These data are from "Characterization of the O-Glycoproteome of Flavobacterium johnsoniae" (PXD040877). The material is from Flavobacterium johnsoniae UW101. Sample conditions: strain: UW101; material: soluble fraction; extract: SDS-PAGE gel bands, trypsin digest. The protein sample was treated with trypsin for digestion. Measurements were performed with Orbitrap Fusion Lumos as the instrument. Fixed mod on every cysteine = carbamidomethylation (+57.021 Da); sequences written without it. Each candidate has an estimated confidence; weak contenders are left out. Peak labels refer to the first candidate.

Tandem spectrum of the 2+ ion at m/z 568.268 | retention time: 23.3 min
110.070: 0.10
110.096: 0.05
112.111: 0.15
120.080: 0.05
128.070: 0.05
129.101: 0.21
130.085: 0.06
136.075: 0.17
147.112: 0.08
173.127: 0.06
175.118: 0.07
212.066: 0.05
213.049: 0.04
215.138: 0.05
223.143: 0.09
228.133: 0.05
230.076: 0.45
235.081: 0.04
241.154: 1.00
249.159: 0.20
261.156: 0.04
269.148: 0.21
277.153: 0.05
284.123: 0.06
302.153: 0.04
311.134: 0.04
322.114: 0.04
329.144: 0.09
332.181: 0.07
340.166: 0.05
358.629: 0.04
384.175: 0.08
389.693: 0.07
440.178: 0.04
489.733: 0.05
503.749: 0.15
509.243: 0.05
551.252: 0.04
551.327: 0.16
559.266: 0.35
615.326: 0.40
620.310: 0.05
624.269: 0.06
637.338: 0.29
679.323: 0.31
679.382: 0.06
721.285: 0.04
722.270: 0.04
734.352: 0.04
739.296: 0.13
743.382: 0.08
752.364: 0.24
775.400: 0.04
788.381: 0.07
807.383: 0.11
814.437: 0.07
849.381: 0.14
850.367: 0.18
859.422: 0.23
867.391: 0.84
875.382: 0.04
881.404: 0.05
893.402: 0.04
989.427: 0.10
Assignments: 128.070 [a_1]; 129.101 [y_1-H2O]; 130.085 [y_1-NH3]; 136.075 [imm. Y]; 147.112 [y_1]; 241.154 [a_2]; 261.156 [y_2]; 269.148 [b_2]; 384.175 [b_3]; 559.266 [p-H2O 2+]; 620.310 [y_5-NH3]; 637.338 [y_5]; 734.352 [y_6-H2O]; 752.364 [y_6]; 849.381 [y_7-H2O]; 850.367 [y_7-NH3]; 867.391 [y_7]; 875.382 [b_7]; 989.427 [b_8]
Proposed sequence: [Delta:H(2)C(2)]-ELDDGRYNK
Estimated probability: 0.50
Other candidates: other (confidence 0.50)
Neutral mass: 1134.521 Da